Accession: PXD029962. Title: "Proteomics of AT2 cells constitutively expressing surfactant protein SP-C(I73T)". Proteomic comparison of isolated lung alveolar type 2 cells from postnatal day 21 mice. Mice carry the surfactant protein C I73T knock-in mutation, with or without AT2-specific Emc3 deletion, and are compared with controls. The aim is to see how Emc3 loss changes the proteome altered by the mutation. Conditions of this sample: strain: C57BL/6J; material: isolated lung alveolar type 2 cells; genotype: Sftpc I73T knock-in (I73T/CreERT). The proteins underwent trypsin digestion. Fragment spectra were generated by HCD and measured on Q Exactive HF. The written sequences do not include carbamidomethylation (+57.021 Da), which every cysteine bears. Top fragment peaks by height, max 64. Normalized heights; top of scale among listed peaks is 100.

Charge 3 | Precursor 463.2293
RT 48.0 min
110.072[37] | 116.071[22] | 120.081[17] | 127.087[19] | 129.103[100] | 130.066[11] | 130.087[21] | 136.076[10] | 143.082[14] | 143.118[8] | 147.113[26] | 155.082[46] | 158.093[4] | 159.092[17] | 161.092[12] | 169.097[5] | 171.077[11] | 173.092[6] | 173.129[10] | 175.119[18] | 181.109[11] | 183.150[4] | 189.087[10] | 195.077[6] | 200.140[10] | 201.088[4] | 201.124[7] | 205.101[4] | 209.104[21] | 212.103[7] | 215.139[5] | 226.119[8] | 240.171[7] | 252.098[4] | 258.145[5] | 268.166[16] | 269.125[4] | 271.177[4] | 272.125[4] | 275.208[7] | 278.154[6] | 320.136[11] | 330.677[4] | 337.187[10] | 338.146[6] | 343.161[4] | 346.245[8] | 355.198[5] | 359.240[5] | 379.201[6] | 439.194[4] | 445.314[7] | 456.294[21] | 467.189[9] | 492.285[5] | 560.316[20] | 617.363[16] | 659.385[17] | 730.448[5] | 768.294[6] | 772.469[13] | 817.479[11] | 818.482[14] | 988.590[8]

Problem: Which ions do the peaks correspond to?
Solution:
  147.11 y1 +K
  278.15 y2 +M
  379.20 y3 +T
  492.29 y4 +I
  209.10 b2 +HA
  338.15 b3 +E
  467.19 b4 +E
  768.29 b6 +WD
  129.10 y1-H2O
  130.09 y1-NH3
  320.14 b3-H2O
  181.11 a2
  439.19 a4
  110.07 H immonium
  159.09 W immonium

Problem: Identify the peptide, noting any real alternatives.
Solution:
  HAEEWDKITMK	firm, 99%
Further peaks fit a co-eluting peptide: STNPGISIGDVAKK, 3+, precursor 462.93. Ions: b2 189.09, y2 275.21, y3 346.25, y4 445.31, y6 617.36, y7 730.45, y8 817.48